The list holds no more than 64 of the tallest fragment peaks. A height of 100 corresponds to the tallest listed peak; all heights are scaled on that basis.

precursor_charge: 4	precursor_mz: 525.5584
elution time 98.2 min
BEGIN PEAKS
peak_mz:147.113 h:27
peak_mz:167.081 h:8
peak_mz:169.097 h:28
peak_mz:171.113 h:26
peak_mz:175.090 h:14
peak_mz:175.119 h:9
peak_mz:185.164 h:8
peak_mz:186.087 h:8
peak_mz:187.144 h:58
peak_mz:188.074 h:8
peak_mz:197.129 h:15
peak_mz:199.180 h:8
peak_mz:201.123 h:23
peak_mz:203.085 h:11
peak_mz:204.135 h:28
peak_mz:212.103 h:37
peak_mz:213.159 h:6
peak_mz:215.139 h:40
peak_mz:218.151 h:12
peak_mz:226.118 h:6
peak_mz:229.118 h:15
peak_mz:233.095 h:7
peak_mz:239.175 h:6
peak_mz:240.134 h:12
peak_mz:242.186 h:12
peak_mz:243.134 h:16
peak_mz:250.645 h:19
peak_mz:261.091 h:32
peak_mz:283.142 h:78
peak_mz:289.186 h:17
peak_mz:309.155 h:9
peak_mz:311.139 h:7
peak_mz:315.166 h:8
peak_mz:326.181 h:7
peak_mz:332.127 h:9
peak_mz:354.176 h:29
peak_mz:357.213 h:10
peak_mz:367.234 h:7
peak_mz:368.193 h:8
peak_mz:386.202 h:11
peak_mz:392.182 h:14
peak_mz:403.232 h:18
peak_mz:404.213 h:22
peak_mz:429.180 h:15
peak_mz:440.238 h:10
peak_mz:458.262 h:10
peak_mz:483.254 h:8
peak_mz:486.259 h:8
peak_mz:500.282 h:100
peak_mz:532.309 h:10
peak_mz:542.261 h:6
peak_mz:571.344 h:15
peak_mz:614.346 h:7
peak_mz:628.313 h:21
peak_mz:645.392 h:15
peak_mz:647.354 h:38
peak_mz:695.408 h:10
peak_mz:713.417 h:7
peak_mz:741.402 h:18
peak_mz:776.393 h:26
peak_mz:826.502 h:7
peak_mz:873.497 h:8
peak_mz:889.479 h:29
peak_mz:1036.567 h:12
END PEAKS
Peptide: GLITIKDIEKVIEFPNAAK
Posterior probability: 99%
Alternative assignments: nothing close
Formula: C97H163N23O28 | Theoretical neutral mass: 2098.2038 Da | Precursor error: +0.3 ppm | Intensity explained: 44% | Bonds covered: 9 of 18 | Stretches of unproven order: G1-L2, I3-V11
Annotation: 147.113 y1, 171.113 b2, 201.123 y2-NH3, 218.151 y2, 250.645 y5++, 283.142 int. PNA, 289.186 y3, 354.176 int. PNAA, 357.213 int. IKD, 367.234 b4-H2O, 386.202 y4-NH3, 403.232 y4, 458.262 int. TIKD, 483.254 y5-NH3, 486.259 y9-NH3++, 500.282 y5, 614.346 y11-H2O++, 647.354 y6, 776.393 y7, 889.479 y8

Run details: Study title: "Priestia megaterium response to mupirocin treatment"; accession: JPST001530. The sample was taken from Priestia megaterium NBRC 15308 = ATCC 14581. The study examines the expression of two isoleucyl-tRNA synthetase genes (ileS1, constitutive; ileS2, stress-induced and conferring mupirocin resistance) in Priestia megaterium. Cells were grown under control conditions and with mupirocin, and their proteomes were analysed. The sample: strain: NBRC 15308 (ATCC 14581). Protease for the digest: trypsin. Data acquired on Q Exactive.